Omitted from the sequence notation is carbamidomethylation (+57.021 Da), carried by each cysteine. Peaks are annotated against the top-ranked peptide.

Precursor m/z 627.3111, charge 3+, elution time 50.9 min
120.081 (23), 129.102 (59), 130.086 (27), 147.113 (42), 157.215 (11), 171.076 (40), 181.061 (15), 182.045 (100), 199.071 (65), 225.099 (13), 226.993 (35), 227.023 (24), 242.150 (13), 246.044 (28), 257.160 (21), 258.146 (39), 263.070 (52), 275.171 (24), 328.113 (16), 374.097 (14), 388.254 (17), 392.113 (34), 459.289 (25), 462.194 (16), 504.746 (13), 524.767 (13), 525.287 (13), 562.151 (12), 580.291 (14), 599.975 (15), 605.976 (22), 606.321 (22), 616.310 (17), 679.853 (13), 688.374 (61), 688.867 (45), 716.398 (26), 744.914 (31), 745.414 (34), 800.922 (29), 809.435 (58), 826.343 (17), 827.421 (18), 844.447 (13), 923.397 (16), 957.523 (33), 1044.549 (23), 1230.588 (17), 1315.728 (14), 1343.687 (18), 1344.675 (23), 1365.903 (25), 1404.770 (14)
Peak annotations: 147.113 y1 +K | 275.171 y2 +Q | 388.254 y3 +L | 459.289 y4 +A | 716.398 y6 +EQ | 844.447 y7 +Q | 957.523 y8 +I | 688.374 y11 2+ +FRD | 744.914 y12 2+ +L | 809.435 y13 2+ +E | 263.070 b2 +DM(+15.99) | 392.113 b3 +E | 923.397 b7 | 462.194 b7 2+ | 129.102 y1-H2O | 130.086 y1-NH3 | 257.160 y2-H2O | 258.146 y2-NH3 | 827.421 y7-NH3 | 606.321 y10-NH3 2+ | 679.853 y11-NH3 2+ | 800.922 y13-NH3 2+ | 199.071 b2-CH4SO | 328.113 b3-CH4SO | 374.097 b3-H2O | 242.150 internal IQ | 120.081 imm(F) | 745.414 y12 2+ isotope
Potential peptides:
1) DM(+15.99)ELFRDIQEQALQK [near certain, 99%]
Molecular formula: C80H130N22O28S
Theoretical neutral mass: 1878.9146 Da
Explained intensity: 59%
Bond coverage: 10 of 14
Source protein: Histone acetyltransferase KAT6A (KAT6A, Q92794)
Residues whose order the peaks leave open: D1-M2, F5-D7, E10-Q11

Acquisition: The biological source of the sample is Homo sapiens. The proteins were cleaved with trypsin. For these measurements the instrument was Orbitrap Exploris 480 and fragmentation was done by HCD.